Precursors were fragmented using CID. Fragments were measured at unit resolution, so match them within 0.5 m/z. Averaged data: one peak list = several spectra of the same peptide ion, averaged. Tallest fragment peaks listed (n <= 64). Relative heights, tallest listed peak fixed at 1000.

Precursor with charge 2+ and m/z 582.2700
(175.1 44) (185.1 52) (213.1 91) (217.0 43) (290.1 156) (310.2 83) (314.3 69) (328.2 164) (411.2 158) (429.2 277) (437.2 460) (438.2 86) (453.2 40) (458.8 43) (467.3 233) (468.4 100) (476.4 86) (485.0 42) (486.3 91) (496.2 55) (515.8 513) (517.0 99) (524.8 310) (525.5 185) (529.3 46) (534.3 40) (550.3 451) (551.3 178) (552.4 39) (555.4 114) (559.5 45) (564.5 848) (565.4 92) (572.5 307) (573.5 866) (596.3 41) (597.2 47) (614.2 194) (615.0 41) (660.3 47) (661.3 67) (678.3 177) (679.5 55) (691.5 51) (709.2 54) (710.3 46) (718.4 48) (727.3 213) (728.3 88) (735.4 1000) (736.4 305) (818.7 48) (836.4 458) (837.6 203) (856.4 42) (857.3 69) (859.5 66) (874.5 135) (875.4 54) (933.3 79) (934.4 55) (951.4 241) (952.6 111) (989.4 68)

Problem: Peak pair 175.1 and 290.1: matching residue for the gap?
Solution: Gap: 115.0 | Match: aspartate (D) | Residue mass: 115.0

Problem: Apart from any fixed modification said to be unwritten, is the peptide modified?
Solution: No, there is none to report.

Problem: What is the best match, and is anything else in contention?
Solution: DPDTGQLFDR
Match probability: 99%

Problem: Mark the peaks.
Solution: 175.1 (y1) | 185.1 (a2) | 213.1 (b2) | 290.1 (y2) | 310.2 (b3-H2O) | 328.2 (b3) | 411.2 (b4-H2O) | 429.2 (b4) | 437.2 (y3) | 438.2 (y3 M+1) | 467.3 (y8-H2O++) | 476.4 (y8++) | 486.3 (b5) | 524.8 (y9++) | 550.3 (y4) | 551.3 (y4 M+1) | 573.5 (p-H2O++) | 596.3 (b6-H2O) | 597.2 (b6-NH3) | 614.2 (b6) | 660.3 (y5-H2O) | 661.3 (y5-NH3) | 678.3 (y5) | 709.2 (b7-H2O) | 718.4 (y6-NH3) | 727.3 (b7) | 728.3 (b7 M+1) | 735.4 (y6) | 736.4 (y6 M+1) | 836.4 (y7) | 837.6 (y7 M+1) | 856.4 (b8-H2O) | 857.3 (b8-NH3) | 874.5 (b8) | 875.4 (b8 M+1) | 951.4 (y8) | 952.6 (y8 M+1) | 989.4 (b9)